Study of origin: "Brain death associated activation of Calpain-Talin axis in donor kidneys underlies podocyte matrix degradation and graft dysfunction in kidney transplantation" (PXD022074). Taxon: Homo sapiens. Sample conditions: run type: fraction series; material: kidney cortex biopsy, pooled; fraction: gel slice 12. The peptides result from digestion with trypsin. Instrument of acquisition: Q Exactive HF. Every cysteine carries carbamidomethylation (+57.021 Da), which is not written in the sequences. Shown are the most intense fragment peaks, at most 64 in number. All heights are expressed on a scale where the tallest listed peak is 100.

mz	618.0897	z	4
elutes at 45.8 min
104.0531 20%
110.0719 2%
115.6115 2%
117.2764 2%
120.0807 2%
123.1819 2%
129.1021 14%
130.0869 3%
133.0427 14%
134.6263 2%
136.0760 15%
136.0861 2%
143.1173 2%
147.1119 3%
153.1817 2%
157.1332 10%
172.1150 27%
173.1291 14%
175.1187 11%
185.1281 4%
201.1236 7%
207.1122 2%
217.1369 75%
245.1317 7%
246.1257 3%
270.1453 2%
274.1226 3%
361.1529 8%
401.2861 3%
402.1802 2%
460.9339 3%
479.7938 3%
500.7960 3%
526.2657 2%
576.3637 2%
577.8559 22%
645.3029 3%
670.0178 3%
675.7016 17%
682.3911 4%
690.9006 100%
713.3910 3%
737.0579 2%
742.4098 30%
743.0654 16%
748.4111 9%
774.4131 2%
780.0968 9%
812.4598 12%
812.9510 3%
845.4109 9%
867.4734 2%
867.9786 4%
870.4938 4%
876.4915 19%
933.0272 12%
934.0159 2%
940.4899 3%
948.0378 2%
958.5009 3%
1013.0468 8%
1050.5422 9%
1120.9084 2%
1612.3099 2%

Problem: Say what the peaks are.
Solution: {"175.1187": "y(1)", "401.2861": "y(3)", "870.4938": "y(8)", "577.8559": "y(10)++", "690.9006": "y(12)++", "460.9339": "y(12)+++", "748.4111": "y(13)++", "812.4598": "y(14)++", "876.4915": "y(15)++", "933.0272": "y(16)++", "1013.0468": "y(17)++", "675.7016": "y(17)+++", "713.3910": "y(18)+++", "742.4098": "y(19)+++", "780.0968": "y(20)+++", "245.1317": "b(2)", "682.3911": "y(12)-NH3++", "867.4734": "y(15)-H2O++", "867.9786": "y(15)-NH3++", "217.1369": "a(2)", "173.1291": "IS-CO internal", "201.1236": "IS internal", "246.1257": "LC-CO internal", "270.1453": "PTA internal", "274.1226": "LC internal", "361.1529": "SLC internal", "402.1802": "CLQ internal", "104.0531": "imm(M)", "133.0427": "imm(C(cam))"}

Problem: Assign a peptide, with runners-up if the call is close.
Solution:
1. MISLCLQKDPEKRPTAAELLR [high, 99%]

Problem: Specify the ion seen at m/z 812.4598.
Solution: At m/z 812.4598 the ion is y(14)++, which denotes the last 14 residues (KDPEKRPTAAELLR), charge 2+.

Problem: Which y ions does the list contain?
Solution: y1, y3, y8, y10, y12, y13, y14, y15, y16, y17, y18, y19 and y20.

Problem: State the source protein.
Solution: Serine/threonine-protein kinase OSR1 (OXSR1, O95747), residues 267 to 287.